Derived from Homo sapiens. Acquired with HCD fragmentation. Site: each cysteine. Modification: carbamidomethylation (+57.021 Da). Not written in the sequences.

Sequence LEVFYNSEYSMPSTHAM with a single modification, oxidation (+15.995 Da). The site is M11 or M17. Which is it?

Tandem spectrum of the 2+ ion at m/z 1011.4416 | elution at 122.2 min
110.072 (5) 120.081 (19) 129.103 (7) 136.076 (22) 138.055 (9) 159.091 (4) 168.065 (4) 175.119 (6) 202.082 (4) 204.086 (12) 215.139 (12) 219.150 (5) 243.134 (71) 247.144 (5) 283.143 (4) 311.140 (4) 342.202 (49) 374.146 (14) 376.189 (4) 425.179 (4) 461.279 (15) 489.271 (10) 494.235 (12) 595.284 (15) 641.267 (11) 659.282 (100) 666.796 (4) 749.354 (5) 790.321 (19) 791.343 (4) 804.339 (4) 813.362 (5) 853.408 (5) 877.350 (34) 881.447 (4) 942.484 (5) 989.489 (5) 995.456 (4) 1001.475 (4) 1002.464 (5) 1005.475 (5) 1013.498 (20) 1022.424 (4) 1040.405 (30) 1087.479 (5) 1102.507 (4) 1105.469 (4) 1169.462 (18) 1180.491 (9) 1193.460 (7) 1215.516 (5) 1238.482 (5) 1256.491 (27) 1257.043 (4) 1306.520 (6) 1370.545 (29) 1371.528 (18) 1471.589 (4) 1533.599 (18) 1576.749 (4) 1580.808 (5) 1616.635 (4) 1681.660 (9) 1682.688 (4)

Assigned site M17: LEVFYNSEYSMPSTHAM(ox). Supporting ion data: y3 at 374.146 and y6 at 659.282. Fit: M17, not M11.

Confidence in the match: 99%
Peak annotations: 110.072: immonium H, 120.081: immonium F, 136.076: immonium Y, 202.082: internal NS, 215.139: a2, 219.150: internal VF-CO, 243.134: b2, 247.144: internal VF, 283.143: internal FY-CO, 311.140: internal FY, 342.202: b3, 374.146: y3, 376.189: internal EVF, 425.179: internal FYN, 461.279: a4, 489.271: b4, 494.235: internal PSTHA, 595.284: y6-CH4SO, 641.267: y6-H2O, 659.282: y6, 749.354: b6-NH3, 790.321: y7, 853.408: b7, 877.350: y8, 1169.462: y10, 1215.516: b10-NH3, 1238.482: y11-H2O, 1256.491: y11, 1370.545: y12, 1533.599: y13